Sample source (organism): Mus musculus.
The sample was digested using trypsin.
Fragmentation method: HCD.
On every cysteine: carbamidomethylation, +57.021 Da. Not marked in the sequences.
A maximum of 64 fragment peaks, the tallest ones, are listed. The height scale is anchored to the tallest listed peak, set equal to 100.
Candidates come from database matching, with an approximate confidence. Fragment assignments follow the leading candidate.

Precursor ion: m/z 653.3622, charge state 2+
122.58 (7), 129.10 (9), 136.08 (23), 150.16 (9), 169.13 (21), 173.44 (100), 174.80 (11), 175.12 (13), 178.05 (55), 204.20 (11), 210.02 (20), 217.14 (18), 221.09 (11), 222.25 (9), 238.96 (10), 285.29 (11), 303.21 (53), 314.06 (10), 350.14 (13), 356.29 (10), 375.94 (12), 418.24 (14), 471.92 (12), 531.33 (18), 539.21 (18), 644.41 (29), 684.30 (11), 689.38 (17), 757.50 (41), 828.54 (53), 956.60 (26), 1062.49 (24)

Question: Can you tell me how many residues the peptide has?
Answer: Number of residues: 11.

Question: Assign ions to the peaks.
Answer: imm(Y) 136.08; y1 175.12; b2 221.09; y2 303.21; b3 350.14; y3 418.24; y4 531.33; y5 644.41; y6 757.50; y7 828.54; y8 956.60

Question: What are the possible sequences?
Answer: YGEQALLIDKR (prob. 99%)

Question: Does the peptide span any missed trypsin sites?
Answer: No cut occurred after K10, so the count is 1.

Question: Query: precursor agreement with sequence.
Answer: m/z (calc) = 653.3617; error = +0.8 ppm.